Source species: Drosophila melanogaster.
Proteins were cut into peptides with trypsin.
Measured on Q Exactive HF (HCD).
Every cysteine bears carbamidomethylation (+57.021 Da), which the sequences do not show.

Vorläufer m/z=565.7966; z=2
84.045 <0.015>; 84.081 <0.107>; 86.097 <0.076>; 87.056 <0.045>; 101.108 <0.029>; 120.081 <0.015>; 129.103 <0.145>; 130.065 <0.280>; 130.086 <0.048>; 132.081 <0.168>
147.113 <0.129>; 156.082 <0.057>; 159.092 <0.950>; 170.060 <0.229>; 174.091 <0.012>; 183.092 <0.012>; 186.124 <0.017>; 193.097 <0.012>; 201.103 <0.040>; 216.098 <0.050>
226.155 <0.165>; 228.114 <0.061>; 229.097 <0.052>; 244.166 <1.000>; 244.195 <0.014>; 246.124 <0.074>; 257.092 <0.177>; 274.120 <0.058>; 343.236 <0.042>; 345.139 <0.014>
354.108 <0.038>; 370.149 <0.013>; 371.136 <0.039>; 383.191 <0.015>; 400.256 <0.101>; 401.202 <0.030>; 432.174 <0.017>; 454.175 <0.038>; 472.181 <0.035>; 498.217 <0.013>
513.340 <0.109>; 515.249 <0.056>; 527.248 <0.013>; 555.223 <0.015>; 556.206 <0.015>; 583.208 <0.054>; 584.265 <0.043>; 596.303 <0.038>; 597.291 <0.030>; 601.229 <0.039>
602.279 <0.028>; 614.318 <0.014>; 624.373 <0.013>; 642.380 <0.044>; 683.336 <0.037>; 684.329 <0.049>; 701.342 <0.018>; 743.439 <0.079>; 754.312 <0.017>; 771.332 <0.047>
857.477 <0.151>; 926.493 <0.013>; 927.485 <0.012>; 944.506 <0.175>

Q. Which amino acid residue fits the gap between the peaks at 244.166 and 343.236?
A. With a residue mass of 99.068, valine (V) matches the gap of 99.070.

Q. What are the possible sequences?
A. WSNTELGVPK, 99%

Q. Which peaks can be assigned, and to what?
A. 147.113: y1+ +K, 244.166: y2+ +P, 343.236: y3+ +V, 400.256: y4+ +G, 513.340: y5+ +L, 642.380: y6+ +E, 743.439: y7+ +T, 857.477: y8+ +N, 944.506: y9+ +S, 274.120: b2+ +WS, 129.103: y1-H2O+, 130.086: y1-NH3+, 226.155: y2-H2O+, 624.373: y6-H2O+, 926.493: y9-H2O+, 927.485: y9-NH3+, 370.149: b3-H2O+, 371.136: b3-NH3+, 472.181: b4-NH3+, 601.229: b5-NH3+, 771.332: b7-NH3+, 246.124: a2+, 216.098: internal-NT, 345.139: internal-NTE, 401.202: internal-TELG, 432.174: internal-SNTE, 84.045: immonium E-H2O, 84.081: immonium K-NH3, 86.097: immonium L/I, 87.056: immonium N, 101.108: immonium K, 159.092: immonium W